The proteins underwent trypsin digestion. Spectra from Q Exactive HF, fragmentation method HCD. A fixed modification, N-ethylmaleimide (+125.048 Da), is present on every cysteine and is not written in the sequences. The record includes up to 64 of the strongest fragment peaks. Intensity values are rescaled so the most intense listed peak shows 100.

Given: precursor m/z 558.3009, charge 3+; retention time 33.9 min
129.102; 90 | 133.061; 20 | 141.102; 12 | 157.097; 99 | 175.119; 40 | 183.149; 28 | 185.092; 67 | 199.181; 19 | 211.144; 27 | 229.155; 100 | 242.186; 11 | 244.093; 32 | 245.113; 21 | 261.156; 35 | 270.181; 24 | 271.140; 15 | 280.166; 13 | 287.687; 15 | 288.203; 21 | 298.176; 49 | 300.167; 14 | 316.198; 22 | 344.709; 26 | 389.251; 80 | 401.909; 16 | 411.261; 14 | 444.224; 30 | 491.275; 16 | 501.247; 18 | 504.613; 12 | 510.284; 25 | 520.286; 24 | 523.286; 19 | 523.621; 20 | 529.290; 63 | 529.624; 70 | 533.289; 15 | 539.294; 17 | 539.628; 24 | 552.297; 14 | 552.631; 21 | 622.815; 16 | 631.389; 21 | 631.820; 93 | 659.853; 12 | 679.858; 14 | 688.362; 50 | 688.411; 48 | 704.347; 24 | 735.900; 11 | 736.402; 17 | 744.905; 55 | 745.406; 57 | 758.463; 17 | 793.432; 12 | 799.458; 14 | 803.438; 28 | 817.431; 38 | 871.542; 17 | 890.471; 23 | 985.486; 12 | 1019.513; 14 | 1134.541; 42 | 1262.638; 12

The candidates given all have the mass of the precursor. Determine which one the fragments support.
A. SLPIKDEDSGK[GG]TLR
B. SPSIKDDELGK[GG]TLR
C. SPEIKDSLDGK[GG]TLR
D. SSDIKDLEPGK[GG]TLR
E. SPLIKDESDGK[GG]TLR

Choose E, SPLIKDESDGK[GG]TLR. b and y ion matches: 18 for A, 12 for B, 12 for C, 9 for D and 21 for E.

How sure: 99%
Peak labels: a2 (157.097) | y1 (175.119) | internal PL-CO (183.149) | b2 (185.092) | internal PL (211.144) | internal IK (242.186) | b5^2 (270.181) | b3-H2O (280.166) | y2 (288.203) | b3 (298.176) | internal GK[GG] (300.167) | y4^2 (316.198) | y5^2 (344.709) | y3 (389.251) | b4 (411.261) | y13^3 (529.290) | y13^3 isotope (529.624) | prec-H2O^3 (552.297) | prec-H2O^3 isotope (552.631) | y10-H2O^2 (622.815) | y4 (631.389) | y10^2 (631.820) | y11^2 (688.362) | y5 (688.411) | y12-H2O^2 (735.900) | y12-H2O^2 isotope (736.402) | y12^2 (744.905) | y12^2 isotope (745.406) | y13^2 (793.432) | y6 (803.438) | y7 (890.471) | b9 (985.486) | y8 (1019.513) | y9 (1134.541) | y10 (1262.638)